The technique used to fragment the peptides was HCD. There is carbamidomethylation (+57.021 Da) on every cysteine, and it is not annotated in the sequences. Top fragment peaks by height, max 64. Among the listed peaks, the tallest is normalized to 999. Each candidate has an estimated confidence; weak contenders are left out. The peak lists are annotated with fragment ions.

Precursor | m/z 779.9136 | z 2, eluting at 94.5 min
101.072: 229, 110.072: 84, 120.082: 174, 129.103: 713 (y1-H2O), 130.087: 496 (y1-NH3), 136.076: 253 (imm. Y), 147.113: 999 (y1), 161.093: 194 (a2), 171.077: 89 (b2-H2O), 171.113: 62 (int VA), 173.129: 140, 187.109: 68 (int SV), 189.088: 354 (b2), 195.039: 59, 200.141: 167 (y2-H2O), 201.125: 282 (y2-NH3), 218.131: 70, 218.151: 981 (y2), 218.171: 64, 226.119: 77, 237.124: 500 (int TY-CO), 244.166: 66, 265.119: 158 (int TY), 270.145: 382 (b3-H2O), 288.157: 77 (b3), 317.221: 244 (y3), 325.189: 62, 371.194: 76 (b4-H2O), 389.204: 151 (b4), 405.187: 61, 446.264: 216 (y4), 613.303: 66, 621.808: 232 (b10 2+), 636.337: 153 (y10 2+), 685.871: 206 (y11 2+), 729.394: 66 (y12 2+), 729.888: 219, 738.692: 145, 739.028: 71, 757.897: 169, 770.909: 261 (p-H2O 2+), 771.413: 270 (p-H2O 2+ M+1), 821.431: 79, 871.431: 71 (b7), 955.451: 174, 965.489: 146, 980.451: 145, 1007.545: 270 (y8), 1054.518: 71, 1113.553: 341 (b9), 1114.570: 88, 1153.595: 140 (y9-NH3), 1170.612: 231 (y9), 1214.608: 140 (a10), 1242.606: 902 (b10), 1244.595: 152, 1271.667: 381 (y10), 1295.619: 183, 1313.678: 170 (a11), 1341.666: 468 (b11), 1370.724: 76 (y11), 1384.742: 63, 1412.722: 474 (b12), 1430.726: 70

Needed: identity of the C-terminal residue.
Lysine (K)

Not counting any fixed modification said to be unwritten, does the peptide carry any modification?
No modifications to list.

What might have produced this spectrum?
1. TSVTYYRLEEVAK (prob. 99%)

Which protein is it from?
Cytochrome b5 type B (CYB5B, O43169), residues 22 to 34.

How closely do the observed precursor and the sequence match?
Error in ppm: +5.6 (calculated m/z 779.9092).